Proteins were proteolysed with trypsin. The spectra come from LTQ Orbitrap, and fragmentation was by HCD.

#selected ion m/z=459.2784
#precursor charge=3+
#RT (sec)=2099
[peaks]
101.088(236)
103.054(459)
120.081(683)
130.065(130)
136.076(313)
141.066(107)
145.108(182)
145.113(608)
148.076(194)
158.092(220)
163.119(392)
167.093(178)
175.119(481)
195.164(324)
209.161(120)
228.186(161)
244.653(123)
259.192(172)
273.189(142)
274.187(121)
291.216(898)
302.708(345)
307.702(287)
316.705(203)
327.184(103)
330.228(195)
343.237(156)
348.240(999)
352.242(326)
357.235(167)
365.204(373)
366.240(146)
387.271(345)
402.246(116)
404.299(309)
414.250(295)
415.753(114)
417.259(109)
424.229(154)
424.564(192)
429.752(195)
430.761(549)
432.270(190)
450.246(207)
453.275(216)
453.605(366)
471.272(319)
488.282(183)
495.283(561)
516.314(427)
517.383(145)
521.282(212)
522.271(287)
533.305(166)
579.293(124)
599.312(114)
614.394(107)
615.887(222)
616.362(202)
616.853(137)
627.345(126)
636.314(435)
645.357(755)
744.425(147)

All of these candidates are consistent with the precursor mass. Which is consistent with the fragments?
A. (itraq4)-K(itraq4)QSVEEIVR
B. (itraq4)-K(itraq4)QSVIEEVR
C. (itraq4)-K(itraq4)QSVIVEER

Candidate A.

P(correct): 99%
Labelled peaks:
ion	m/z
y5	645.36
b6^2	495.28
b5^2	430.76
y1	175.12
y4	516.31
precursor-17^3	453.61
y3	387.27
b3-18^2	307.70
y1-17	158.09
precursor-18^3	453.28
b3^2	316.71
b4-18^2	357.24
y6	744.43
b4^2	366.24
b2^2	273.19
y5-18	627.35
y2	274.19
b1^2	209.16
b3-18	614.39